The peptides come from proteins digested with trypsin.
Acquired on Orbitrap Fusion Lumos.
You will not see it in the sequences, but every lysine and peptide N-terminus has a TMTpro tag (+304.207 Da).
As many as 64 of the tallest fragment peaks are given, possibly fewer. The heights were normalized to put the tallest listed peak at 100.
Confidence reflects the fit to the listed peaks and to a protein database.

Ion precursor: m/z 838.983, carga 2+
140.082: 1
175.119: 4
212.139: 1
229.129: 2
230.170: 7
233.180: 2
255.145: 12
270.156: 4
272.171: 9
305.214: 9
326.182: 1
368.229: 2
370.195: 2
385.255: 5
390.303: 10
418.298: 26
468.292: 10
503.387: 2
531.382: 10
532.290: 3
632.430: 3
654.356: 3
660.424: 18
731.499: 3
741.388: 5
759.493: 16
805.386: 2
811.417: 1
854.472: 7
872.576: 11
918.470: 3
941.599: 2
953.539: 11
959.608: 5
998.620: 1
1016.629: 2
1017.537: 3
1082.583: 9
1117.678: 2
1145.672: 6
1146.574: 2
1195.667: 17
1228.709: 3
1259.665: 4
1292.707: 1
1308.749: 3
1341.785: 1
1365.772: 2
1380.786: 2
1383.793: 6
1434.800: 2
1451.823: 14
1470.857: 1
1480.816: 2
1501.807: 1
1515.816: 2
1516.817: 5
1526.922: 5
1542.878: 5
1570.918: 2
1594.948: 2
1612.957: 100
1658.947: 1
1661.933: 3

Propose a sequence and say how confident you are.
LLEVLSGEM(+15.99)LPR [99%]

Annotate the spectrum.
- 418.298: b1
- 660.424: b3
- 1195.667: y11-CH4SO
- 759.493: b4
- 255.145: y2-NH3
- 872.576: b5
- 953.539: y9-CH4SO
- 468.292: y4-CH4SO
- 390.303: a1
- 531.382: b2
- 1082.583: y10-CH4SO
- 272.171: y2
- 305.214: cleaved tag
- 854.472: y8-CH4SO
- 1145.672: b8
- 741.388: y7-CH4SO
- 959.608: b6
- 385.255: y3
- 1259.665: y11
- 175.119: y1
- 1228.709: b9-CH4SO
- 731.499: a4
- 532.290: y4
- 1017.537: y9
- 654.356: y6-CH4SO
- 632.430: a3
- 918.470: y8
- 805.386: y7
- 1117.678: a8
- 1016.629: b7
- 941.599: b6-H2O
- 368.229: y3-NH3
- 1146.574: y10
- 503.387: a2
- 1292.707: b9
- 998.620: b7-H2O
- 1341.785: b10-CH4SO

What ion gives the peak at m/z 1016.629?
Assignment for m/z 1016.629: b7, i.e. the first 7 residues (LLEVLSG), charge 1+.

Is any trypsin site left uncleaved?
No missed cleavages.

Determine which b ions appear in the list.
b1, b2, b3, b4, b5, b6, b7, b8 and b9.